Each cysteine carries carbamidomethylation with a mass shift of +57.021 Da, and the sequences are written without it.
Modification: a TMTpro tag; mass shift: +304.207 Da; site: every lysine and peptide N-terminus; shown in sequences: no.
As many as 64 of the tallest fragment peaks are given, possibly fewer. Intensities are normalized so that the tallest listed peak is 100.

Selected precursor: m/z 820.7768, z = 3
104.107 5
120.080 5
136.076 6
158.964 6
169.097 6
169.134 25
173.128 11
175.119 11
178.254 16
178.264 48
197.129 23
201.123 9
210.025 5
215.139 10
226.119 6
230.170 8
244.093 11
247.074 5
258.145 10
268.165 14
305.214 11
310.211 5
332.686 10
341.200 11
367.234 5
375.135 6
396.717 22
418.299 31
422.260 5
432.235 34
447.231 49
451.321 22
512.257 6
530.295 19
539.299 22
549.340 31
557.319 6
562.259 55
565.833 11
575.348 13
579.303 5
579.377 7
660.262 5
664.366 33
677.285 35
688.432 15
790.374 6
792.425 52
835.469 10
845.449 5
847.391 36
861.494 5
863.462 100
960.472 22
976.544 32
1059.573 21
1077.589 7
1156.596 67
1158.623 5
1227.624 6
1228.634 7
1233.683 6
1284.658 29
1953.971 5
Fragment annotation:
ion	m/z
y1 +R	175.119
y5	447.231
y6 +D	562.259
y7 +N[Deamidated]	677.285
y8 +L	790.374
y9 +G	847.391
y10 +I	960.472
y12 +PV	1156.596
y13 +A	1227.624
y14 +G	1284.658
b1 +I	418.299
b2 +M	549.340
b3 +D	664.366
b4 +Q	792.425
b5 +A	863.462
b6 +I	976.544
b7 +T	1077.589
b9 +VG	1233.683
y7-17	660.262
b5-18	845.449
b7-18	1059.573
a5	835.469
internal-AP	169.097
internal-PV-28	169.134
internal-TV-28	173.128
internal-PV	197.129
internal-TV	201.123
internal-IT	215.139
internal-GAP	226.119
internal-DQ	244.093
internal-MD	247.074
internal-TVG	258.145
internal-APV	268.165
internal-PVI	310.211
internal-PVIG	367.234
internal-MDQ	375.135
whole tag	305.214
y13+i	1228.634
Call: IMDQAITVGAPVIGLN[Deamidated]DSGGAR
Probability: 0.99
Formula: C99[13C]7H179N27[15N]2O35S | Precursor error: +2.9 ppm | Bonds covered: 17 of 21 | From protein: Propionyl-CoA carboxylase beta chain, mitochondrial (Pccb, Q99MN9) | Neutral mass: 2459.309 Da | Residues whose order the peaks leave open: P11-V12, S18-A21

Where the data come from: Sampled organism(s): Mus musculus. The sample: material: heart. Protease used: trypsin. Tandem mass spectra were obtained on Orbitrap Fusion Lumos by means of HCD fragmentation.